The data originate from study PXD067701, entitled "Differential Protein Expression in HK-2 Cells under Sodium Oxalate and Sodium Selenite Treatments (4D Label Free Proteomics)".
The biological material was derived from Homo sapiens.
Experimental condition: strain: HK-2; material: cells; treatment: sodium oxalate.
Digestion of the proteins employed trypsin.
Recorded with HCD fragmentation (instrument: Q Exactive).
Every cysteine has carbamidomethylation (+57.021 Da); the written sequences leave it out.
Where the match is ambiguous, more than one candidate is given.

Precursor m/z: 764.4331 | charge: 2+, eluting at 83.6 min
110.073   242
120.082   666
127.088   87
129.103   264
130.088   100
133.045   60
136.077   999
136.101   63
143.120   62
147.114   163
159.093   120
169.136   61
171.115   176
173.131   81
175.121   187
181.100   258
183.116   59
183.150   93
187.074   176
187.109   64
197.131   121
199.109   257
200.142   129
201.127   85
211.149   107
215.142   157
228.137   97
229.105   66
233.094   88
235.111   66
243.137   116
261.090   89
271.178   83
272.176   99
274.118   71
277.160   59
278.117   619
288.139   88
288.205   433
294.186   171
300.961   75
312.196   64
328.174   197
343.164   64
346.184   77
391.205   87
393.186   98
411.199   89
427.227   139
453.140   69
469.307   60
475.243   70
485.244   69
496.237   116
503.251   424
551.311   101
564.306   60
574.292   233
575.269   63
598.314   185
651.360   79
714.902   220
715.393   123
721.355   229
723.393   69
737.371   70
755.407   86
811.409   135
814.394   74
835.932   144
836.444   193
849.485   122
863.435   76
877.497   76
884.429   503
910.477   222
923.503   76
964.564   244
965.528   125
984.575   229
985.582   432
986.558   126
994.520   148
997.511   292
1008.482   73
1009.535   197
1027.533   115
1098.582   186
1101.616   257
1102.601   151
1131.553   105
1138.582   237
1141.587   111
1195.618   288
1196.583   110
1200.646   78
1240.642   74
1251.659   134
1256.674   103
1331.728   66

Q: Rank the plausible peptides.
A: VPMVHSTFLIDLR, probability 99%

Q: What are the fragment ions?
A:
F immonium	120.082
y2	288.205
y9	1101.616
y8	964.564
H immonium	110.073
y12++	714.902
b3	328.174
y1	175.121
b9-H2O	994.520
b2	197.131
y9++	551.311
parent-H2O++	755.407
y2-NH3	271.178
b11	1240.642
y11	1331.728
a2	169.136
b5	564.306

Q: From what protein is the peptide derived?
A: Procollagen galactosyltransferase 1 (COLGALT1, Q8NBJ5), residues 231 to 243 (shared; other genes: 1).

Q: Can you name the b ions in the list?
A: b2, b3, b5 and b11.

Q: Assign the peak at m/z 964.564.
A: Ion: y8. m/z: 964.564. Corresponds to the last 8 residues (STFLIDLR), charge 1+.